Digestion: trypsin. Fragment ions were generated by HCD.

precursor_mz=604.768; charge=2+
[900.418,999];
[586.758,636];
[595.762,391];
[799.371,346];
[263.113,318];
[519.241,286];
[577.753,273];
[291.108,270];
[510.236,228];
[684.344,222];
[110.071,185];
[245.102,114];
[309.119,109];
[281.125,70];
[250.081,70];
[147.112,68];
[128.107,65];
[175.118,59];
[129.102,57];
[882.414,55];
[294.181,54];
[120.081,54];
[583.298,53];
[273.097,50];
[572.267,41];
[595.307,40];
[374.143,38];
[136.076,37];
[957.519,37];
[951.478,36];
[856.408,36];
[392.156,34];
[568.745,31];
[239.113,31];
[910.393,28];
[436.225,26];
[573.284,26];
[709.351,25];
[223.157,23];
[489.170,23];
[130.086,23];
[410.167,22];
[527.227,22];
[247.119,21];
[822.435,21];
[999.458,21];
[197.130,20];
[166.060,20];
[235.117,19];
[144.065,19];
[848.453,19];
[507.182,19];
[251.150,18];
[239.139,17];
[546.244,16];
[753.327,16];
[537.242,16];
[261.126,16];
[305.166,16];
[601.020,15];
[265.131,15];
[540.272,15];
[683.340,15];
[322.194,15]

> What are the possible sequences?
[Acetyl]-EHTDTFNFR
Certainty: 0.99

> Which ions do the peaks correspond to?
y_7 at 900.42, p-H2O²⁺ at 595.76, y_6 at 799.37, y_8²⁺ at 519.24, b_2-H2O at 291.11, y_8-H2O²⁺ at 510.24, y_5 at 684.34, immonium H at 110.07, b_2 at 309.12, a_2 at 281.13, y_1 at 175.12, y_7-H2O at 882.41, immonium F at 120.08, y_4 at 583.30, b_3-H2O at 392.16, int(HT) at 239.11, y_3 at 436.23, b_3 at 410.17, a_1 at 144.07, b_4-H2O at 507.18

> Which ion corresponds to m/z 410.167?
m/z 410.167 is identified as b_3, representing the first 3 residues (EHT), charge 1+.

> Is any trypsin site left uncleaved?
The peptide contains none.

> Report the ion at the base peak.
Peak at m/z 900.418, assigned y_7: the last 7 residues (TDTFNFR), charge 1+.

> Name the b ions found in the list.
b2 and b3.